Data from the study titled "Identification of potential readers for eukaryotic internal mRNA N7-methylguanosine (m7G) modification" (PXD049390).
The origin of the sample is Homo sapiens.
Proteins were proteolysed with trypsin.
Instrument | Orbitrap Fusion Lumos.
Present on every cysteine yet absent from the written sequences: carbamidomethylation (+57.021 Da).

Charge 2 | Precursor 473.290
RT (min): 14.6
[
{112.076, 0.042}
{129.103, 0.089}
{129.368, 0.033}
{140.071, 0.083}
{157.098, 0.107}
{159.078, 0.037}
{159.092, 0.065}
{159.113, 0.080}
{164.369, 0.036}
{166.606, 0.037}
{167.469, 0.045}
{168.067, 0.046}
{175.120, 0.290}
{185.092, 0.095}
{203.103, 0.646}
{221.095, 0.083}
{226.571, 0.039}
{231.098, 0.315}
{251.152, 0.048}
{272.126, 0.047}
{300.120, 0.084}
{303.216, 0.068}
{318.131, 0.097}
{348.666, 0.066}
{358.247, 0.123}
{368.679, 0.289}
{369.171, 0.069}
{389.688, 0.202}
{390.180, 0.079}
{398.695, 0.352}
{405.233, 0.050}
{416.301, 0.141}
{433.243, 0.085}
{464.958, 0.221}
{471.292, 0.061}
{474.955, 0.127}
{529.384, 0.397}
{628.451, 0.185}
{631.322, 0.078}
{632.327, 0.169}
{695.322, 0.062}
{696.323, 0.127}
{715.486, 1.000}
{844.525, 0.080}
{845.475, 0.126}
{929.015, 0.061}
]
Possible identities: {"TESVLIKR": "firm, 99%"}
Modifications: none; Theoretical neutral mass: 944.5655 Da; Explained intensity: 51%; Protein match: Symplekin (SYMPK, Q92797); Residues: 484-491; Neutral mass: 944.565 Da; Order not shown by the fragments: none
Assignments:
[
{112.076, 0.042} "?"
{129.103, 0.089} "?"
{129.368, 0.033} "?"
{140.071, 0.083} "?"
{157.098, 0.107} "?"
{159.078, 0.037} "?"
{159.092, 0.065} "?"
{159.113, 0.080} "?"
{164.369, 0.036} "?"
{166.606, 0.037} "?"
{167.469, 0.045} "?"
{168.067, 0.046} "?"
{175.120, 0.290} "y1"
{185.092, 0.095} "?"
{203.103, 0.646} "a2"
{221.095, 0.083} "?"
{226.571, 0.039} "?"
{231.098, 0.315} "b2"
{251.152, 0.048} "?"
{272.126, 0.047} "?"
{300.120, 0.084} "b3-H2O"
{303.216, 0.068} "y2"
{318.131, 0.097} "b3"
{348.666, 0.066} "?"
{358.247, 0.123} "y6++"
{368.679, 0.289} "?"
{369.171, 0.069} "?"
{389.688, 0.202} "?"
{390.180, 0.079} "?"
{398.695, 0.352} "?"
{405.233, 0.050} "?"
{416.301, 0.141} "y3"
{433.243, 0.085} "?"
{464.958, 0.221} "?"
{471.292, 0.061} "?"
{474.955, 0.127} "?"
{529.384, 0.397} "y4"
{628.451, 0.185} "y5"
{631.322, 0.078} "?"
{632.327, 0.169} "?"
{695.322, 0.062} "?"
{696.323, 0.127} "?"
{715.486, 1.000} "y6"
{844.525, 0.080} "y7"
{845.475, 0.126} "?"
{929.015, 0.061} "?"
]